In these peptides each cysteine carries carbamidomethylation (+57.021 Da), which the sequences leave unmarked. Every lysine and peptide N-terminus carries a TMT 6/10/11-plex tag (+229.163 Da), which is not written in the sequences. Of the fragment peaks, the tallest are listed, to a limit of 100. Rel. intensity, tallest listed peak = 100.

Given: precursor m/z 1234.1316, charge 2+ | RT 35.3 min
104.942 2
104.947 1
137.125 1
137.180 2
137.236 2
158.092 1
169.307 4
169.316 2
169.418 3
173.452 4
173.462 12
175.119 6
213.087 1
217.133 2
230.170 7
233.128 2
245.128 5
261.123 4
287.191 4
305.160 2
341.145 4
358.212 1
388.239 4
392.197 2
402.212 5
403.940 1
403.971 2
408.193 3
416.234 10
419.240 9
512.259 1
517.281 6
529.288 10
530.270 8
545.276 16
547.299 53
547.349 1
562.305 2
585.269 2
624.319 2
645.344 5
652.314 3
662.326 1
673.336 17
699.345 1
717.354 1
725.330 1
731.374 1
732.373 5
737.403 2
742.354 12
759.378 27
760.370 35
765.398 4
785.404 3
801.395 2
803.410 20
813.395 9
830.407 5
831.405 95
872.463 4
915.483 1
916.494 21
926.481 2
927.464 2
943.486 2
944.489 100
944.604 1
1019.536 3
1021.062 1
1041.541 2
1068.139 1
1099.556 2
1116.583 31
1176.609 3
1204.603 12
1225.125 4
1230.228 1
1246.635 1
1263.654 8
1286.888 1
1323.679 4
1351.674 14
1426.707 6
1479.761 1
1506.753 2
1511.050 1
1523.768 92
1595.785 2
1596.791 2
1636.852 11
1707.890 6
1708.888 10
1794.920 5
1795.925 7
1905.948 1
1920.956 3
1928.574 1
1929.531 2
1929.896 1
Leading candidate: GEEQSAIPYFPFIPDQPFR
Confidence: 0.99
Lower-ranked matches: none in contention
Calculated monoisotopic mass: 2466.2423 Da; Share of listed intensity explained: 91%; Protein match: Galectin-related protein (LGALSL, Q3ZCW2); Residues: 107-125; Organism: Homo sapiens; Measured neutral mass: 2466.249 Da
Ions assigned:
- 175.119: y1
- 419.240: y3
- 547.299: y4
- 662.326: y5
- 759.378: y6
- 872.463: y7
- 1019.536: y8
- 1116.583: y9
- 1263.654: y10
- 1426.707: y11
- 1523.768: y12
- 1636.852: y13
- 1707.890: y14
- 1794.920: y15
- 287.191: b1
- 416.234: b2
- 545.276: b3
- 673.336: b4
- 760.370: b5
- 831.405: b6
- 944.489: b7
- 1041.541: b8
- 1204.603: b9
- 1351.674: b10
- 1595.785: b12
- 1708.888: b13
- 1920.956: b15
- 158.092: y1-NH3
- 305.160: y2-NH3
- 402.212: y3-NH3
- 529.288: y4-H2O
- 530.270: y4-NH3
- 1099.556: y9-NH3
- 1246.635: y10-NH3
- 1506.753: y12-NH3
- 1905.948: y16-NH3
- 742.354: b5-H2O
- 813.395: b6-H2O
- 926.481: b7-H2O
- 927.464: b7-NH3
- 388.239: a2
- 517.281: a3
- 645.344: a4
- 732.373: a5
- 803.410: a6
- 916.494: a7
- 1176.609: a9
- 1323.679: a10
- 1225.125: precursor-H2O²⁺
- 213.087: int. PD
- 217.133: int. FP-CO
- 233.128: int. PY-CO
- 245.128: int. FP
- 261.123: int. PY
- 341.145: int. PDQ
- 358.212: int. PFI
- 392.197: int. FPF
- 408.193: int. PYF
- 585.269: int. PDQPF
- 652.314: int. PYFPF
- 765.398: int. PYFPFI
- 230.170: tag ion
- 1596.791: b12 13C
- 1795.925: y15 13C

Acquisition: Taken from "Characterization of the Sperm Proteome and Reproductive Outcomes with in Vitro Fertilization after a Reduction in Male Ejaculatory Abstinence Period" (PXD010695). The sample was obtained from Homo sapiens. The sample: material: sperm from semen; clinical group: normal. The digestion used trypsin. Instrument used: Orbitrap Fusion. Fragmentation used: HCD.